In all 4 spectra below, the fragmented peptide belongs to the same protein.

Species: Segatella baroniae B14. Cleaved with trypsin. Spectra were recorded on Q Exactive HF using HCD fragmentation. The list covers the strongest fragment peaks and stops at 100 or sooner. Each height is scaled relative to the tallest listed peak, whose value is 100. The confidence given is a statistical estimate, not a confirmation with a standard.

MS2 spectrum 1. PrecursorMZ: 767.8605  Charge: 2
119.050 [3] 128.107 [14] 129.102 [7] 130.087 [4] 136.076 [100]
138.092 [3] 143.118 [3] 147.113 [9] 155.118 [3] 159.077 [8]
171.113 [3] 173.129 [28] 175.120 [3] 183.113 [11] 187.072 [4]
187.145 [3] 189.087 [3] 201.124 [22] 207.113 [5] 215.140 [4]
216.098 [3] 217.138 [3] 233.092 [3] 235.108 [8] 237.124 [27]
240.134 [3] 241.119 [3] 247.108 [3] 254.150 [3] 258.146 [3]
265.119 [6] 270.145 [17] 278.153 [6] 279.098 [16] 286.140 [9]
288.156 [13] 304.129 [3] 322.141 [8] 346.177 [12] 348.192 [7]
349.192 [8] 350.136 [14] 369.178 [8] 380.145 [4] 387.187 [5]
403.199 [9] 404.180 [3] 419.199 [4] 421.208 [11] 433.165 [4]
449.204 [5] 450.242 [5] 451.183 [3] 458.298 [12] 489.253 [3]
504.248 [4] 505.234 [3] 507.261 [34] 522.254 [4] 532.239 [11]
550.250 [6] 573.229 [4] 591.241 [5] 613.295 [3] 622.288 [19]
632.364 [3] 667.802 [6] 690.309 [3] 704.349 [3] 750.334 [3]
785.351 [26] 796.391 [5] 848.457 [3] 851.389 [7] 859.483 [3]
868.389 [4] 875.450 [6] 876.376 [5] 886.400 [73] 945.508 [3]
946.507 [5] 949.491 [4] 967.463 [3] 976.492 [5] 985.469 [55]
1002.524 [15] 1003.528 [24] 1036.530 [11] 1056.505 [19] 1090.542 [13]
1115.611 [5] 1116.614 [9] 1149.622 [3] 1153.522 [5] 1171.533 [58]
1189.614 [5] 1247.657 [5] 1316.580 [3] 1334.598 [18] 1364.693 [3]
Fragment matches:
147.113	y1
278.153	y2
349.192	y3
450.242	y4
507.261	y5
622.288	y6
785.351	y7
886.400	y8
985.469	y9
1056.505	y10
1171.533	y11
1334.598	y12
667.802	y12²⁺
201.124	b2
550.250	b5
129.102	y1-H2O
130.087	y1-NH3
489.253	y5-H2O
868.389	y8-H2O
967.463	y9-H2O
1153.522	y11-H2O
1316.580	y12-H2O
183.113	b2-H2O
346.177	b3-H2O
532.239	b5-H2O
173.129	a2
522.254	a5
143.118	int. AV-CO
159.077	int. GT
171.113	int. AV
187.072	int. N[Deamidated]A
237.124	int. TY-CO
247.108	int. TY-H2O
265.119	int. TY
279.098	int. YN[Deamidated]
286.140	int. N[Deamidated]AV
350.136	int. YN[Deamidated]A
380.145	int. TYN[Deamidated]
387.187	int. N[Deamidated]AVT
449.204	int. YN[Deamidated]AV
451.183	int. TYN[Deamidated]A
136.076	Imm-Y
First choice: VTYN[Deamidated]AVTYDGTAMK, 0.99

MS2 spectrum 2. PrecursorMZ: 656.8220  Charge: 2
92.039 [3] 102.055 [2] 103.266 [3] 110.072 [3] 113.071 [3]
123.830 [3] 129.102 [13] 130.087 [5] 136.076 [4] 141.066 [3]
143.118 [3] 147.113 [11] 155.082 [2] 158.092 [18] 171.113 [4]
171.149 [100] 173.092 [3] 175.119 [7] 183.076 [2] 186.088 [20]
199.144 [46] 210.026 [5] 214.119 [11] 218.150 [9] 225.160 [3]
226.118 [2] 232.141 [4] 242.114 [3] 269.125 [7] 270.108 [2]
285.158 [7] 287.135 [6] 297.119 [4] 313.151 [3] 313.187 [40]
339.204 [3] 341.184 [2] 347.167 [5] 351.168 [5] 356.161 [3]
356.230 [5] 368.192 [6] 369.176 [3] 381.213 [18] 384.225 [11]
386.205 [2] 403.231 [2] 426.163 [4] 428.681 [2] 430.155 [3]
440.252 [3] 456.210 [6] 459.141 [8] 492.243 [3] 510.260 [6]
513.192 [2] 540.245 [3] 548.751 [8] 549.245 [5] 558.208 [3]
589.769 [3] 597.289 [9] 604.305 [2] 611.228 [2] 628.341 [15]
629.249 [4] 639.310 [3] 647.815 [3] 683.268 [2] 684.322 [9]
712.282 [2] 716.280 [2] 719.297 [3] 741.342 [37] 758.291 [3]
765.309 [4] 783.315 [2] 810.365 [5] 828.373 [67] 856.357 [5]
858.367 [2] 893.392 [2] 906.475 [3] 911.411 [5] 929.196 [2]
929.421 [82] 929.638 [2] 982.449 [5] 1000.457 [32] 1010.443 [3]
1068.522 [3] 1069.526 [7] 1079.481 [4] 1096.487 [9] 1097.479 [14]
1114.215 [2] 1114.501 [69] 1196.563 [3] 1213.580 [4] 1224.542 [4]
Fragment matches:
147.113	y1
218.150	y2
381.213	y3
510.260	y4
597.289	y5
684.322	y6
741.342	y7
828.373	y8
929.421	y9
1000.457	y10
1114.501	y11
1213.580	y12
199.144	b2
313.187	b3
384.225	b4
129.102	y1-H2O
130.087	y1-NH3
492.243	y4-H2O
810.365	y8-H2O
911.411	y9-H2O
456.210	y9-H2O²⁺
982.449	y10-H2O
1096.487	y11-H2O
1097.479	y11-NH3
548.751	y11-H2O²⁺
549.245	y11-NH3²⁺
171.149	a2
356.230	a4
647.815	precursor-H2O²⁺
155.082	int. AT-H2O
158.092	int. NA-CO
173.092	int. AT
186.088	int. NA
214.119	int. VN
269.125	int. NAT-H2O
285.158	int. VNA
287.135	int. NAT
386.205	int. VNAT
102.055	Imm-E
136.076	Imm-Y
First choice: VVNATSGSSEYAK, 0.99

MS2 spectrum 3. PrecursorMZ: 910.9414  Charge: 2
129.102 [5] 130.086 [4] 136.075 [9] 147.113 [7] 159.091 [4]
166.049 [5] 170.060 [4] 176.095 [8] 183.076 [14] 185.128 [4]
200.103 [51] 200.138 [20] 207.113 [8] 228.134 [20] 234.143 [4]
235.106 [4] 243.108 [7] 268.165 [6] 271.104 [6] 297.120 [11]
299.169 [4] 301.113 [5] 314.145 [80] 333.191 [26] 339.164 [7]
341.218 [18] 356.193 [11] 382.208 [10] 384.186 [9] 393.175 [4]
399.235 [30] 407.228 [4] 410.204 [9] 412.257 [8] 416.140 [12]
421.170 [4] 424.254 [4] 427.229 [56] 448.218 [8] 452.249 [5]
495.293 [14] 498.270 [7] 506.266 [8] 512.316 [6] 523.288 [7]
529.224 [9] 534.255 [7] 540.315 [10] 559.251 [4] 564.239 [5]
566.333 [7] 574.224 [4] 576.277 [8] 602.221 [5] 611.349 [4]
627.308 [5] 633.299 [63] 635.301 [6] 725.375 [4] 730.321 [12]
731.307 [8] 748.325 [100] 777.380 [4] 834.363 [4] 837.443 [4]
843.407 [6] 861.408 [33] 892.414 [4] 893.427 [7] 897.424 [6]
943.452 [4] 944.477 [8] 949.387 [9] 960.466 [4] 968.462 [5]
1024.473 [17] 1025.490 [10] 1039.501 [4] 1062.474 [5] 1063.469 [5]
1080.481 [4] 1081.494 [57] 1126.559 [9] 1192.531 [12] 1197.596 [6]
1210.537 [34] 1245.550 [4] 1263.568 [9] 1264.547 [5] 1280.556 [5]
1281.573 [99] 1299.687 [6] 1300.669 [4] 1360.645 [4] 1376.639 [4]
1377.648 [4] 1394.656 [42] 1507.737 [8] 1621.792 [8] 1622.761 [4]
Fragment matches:
147.113	y1
333.191	y2
448.218	y3
576.277	y4
633.299	y5
748.325	y6
861.408	y7
1024.473	y8
1081.494	y9
1210.537	y10
1281.573	y11
1394.656	y12
1507.737	y13
1621.792	y14
200.103	b2
314.145	b3
427.229	b4
540.315	b5
611.349	b6
129.102	y1-H2O
130.086	y1-NH3
559.251	y4-NH3
730.321	y6-H2O
1192.531	y10-H2O
1263.568	y11-H2O
1264.547	y11-NH3
1376.639	y12-H2O
183.076	b2-NH3
297.120	b3-NH3
410.204	b4-NH3
523.288	b5-NH3
943.452	b9-NH3
399.235	a4
512.316	a5
185.128	int. IA
200.138	int. NL-CO
228.134	int. NL
243.108	int. QN
301.113	int. N[Deamidated]GQ
341.218	int. NLI
356.193	int. QNL
412.257	int. NLIA
416.140	int. N[Deamidated]GQD
421.170	int. AEGY
136.075	Imm-Y
159.091	Imm-W
1377.648	y12-H2O M+1
First choice: AQNLIAEGYIN[Deamidated]GQDWK, 0.99

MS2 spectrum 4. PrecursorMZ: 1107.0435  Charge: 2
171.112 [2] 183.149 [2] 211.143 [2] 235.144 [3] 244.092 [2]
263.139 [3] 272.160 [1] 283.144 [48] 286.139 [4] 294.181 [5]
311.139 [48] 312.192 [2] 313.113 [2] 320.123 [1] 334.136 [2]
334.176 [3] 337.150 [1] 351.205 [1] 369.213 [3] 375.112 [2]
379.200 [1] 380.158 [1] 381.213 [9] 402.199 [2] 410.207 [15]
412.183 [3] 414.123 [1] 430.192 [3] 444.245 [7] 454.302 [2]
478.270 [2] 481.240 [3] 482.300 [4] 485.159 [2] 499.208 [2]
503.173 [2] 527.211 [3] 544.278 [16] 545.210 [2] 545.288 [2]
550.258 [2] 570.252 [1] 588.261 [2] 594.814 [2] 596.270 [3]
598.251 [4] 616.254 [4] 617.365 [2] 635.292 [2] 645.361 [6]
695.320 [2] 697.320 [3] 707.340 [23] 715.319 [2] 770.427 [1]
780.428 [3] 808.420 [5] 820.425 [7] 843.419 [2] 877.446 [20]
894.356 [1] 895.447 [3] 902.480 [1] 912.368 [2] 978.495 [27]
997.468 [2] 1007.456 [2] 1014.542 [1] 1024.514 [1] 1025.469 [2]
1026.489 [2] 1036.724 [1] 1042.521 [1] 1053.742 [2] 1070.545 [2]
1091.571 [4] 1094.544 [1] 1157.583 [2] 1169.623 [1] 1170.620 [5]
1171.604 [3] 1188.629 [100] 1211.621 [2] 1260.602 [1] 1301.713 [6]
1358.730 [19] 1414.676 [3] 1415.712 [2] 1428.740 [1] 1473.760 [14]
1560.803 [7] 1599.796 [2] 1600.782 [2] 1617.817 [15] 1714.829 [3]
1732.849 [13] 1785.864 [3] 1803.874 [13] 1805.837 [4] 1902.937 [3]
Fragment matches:
294.181	y2
381.213	y3
544.278	y4
707.340	y5
820.425	y6
877.446	y7
978.495	y8
1091.571	y9
1188.629	y10
594.814	y10²⁺
1301.713	y11
1358.730	y12
1473.760	y13
1560.803	y14
1617.817	y15
1732.849	y16
1803.874	y17
1902.937	y18
311.139	b2
410.207	b3
481.240	b4
596.270	b5
912.368	b9
1025.469	b10
1170.620	y10-H2O
1171.604	y10-NH3
1599.796	y15-H2O
1600.782	y15-NH3
1714.829	y16-H2O
1785.864	y17-H2O
1024.514	y19-H2O²⁺
635.292	b6-H2O
894.356	b9-H2O
1007.456	b10-H2O
283.144	a2
997.468	a10
171.112	int. VA
183.149	int. LP-CO
211.143	int. LP
235.144	int. YV-CO
244.092	int. ADG
263.139	int. YV
272.160	int. ITG
286.139	int. VAD
312.192	int. PIT
334.176	int. YVA
369.213	int. PITG
375.112	int. DGSN[Deamidated]
482.300	int. PITGL
645.361	int. PITGLY
First choice: FYVADGSN[Deamidated]GLPITGLYYSFK, 0.99

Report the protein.
Uncharacterized protein (PBR_1732, D8DW11).

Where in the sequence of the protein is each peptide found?
VTYNAVTYDGTAMK (23-36), FYVADGSNGLPITGLYYSFK (177-196), VVNATSGSSEYAK (218-230), AQNLIAEGYINGQDWK (231-246).

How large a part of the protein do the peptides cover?
The peptides include 63 of the 376 residues of the protein (17%).